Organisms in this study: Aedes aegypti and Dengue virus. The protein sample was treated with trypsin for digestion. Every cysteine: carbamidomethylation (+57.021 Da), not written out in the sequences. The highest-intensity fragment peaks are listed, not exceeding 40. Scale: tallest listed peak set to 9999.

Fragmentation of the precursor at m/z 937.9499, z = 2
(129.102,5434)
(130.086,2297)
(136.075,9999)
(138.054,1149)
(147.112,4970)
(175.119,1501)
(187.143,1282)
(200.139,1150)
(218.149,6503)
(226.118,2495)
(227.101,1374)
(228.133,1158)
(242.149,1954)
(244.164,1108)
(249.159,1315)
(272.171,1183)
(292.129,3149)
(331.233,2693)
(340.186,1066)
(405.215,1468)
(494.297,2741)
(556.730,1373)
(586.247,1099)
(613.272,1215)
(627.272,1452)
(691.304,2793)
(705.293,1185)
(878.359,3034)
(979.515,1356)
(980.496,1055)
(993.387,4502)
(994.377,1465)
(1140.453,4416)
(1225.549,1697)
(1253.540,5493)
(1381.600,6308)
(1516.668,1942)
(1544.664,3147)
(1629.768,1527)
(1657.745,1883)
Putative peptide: YEGGREADDFLQYIAK
Probability correct: 98%
Close rivals: none close
Precursor error: +0.3 ppm | Explained intensity: 79% | Backbone bonds with an ion: 8 of 15 | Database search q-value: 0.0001 | Order not fixed by the main ion series: Y1-D8
Labelled peaks: y1-H2O (129.102); y1-NH3 (130.086); imm(Y) (136.075); y1 (147.112); y2-H2O (200.139); y2 (218.149); int LQ (242.149); int QY (292.129); y3 (331.233); int LQY (405.215); y4 (494.297); b11^2 (627.272); b12^2 (691.304); b8 (878.359); y8-H2O (979.515); y8-NH3 (980.496); b9 (993.387); b10 (1140.453); a11 (1225.549); b11 (1253.540); b12 (1381.600); a13 (1516.668); b13 (1544.664); b14 (1657.745)